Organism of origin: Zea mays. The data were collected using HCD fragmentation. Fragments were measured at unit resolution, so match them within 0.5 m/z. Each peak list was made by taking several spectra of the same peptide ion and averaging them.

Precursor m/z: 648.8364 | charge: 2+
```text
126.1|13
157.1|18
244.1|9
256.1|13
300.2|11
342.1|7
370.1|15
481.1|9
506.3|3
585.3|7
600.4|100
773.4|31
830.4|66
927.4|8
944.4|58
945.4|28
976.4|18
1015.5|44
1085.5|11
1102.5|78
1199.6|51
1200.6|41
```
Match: PPSANGATAAAAAAR
Posterior probability: 0.90
Other possibilities: none
Order not shown by the fragments: A7-R15
Peak identities: y14(2+) 600.4, y13 1102.5, y10 830.4, y11 944.4, y14 1199.6, y12 1015.5, y14 isotope 1200.6, y9 773.4, y11 isotope 945.4, y1-H2O 157.1, y4-H2O 370.1, y13-NH3 1085.5, y3-NH3 300.2, y11-NH3 927.4, b6-H2O 506.3